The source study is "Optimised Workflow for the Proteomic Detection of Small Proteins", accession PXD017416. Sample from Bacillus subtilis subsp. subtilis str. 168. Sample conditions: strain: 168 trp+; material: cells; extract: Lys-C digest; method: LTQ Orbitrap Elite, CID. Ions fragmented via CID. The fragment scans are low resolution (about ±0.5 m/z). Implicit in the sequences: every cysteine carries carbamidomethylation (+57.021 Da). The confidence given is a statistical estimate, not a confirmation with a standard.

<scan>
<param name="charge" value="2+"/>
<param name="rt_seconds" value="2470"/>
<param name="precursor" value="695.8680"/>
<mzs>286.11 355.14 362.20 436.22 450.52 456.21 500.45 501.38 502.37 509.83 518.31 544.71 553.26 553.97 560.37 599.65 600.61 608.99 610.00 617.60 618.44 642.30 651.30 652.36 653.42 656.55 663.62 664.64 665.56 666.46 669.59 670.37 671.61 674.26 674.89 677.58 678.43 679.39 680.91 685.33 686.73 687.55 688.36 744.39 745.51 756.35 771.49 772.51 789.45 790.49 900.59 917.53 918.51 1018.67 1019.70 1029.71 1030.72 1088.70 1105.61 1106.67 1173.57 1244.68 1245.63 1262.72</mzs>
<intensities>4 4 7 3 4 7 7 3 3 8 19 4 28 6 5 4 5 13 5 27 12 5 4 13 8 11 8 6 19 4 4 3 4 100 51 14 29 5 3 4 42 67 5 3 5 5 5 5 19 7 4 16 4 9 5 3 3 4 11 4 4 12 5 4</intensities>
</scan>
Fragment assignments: p-H2O^2 686.73 | y11^2 553.26 | y8 789.45 | y5 518.31 | y9 917.53 | y12-H2O^2 608.99 | b12 1244.68 | y11 1105.61 | y10 1018.67 | y10^2 509.83 | y8 isotope 790.49 | b4-H2O 456.21 | y4 362.20 | b12 isotope 1245.63 | b7-H2O 756.35 | y8-NH3 772.51 | y10 isotope 1019.70 | y8-H2O 771.49 | y9 isotope 918.51 | b11 1173.57 | y11 isotope 1106.67 | b6-H2O 685.33 | b3-H2O 355.14 | y9-NH3 900.59 | b2 286.11
Suggested sequence: [Carbamyl]-LESTQTAVRGSAK
Estimated probability: 0.80
Observed mass: 1389.721 Da